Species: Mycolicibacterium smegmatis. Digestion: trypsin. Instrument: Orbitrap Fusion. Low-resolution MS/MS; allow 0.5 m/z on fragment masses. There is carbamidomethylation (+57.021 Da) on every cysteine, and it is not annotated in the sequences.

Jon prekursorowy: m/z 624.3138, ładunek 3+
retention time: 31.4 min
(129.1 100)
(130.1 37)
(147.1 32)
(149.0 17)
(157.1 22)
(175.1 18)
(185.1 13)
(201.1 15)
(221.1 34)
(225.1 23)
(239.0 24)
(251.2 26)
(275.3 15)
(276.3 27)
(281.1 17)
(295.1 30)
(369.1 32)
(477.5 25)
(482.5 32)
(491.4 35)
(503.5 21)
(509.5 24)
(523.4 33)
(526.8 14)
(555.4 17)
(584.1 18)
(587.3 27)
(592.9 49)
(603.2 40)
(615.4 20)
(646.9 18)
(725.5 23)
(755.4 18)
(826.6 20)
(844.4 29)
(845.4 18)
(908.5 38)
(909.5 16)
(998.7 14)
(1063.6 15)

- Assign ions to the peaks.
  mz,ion
129.1,y_1-H2O
147.1,y_1
275.3,y_2
276.3,y_4(2+) or a_2
482.5,y_8(2+)
523.4,b_9(2+)
587.3,b_11(2+)
725.5,b_13(2+)
755.4,y_6
826.6,y_7
908.5,b_8
909.5,b_8 iso1

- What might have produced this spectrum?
  #1 M[+15.9949]RVYVGADHAGFEFKK - near certain

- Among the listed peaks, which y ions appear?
  y1, y2, y6, y7 and y8.

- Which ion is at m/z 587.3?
  Identity of m/z 587.3: b_11(2+) - the first 11 residues (MRVYVGADHAG), charge 2+.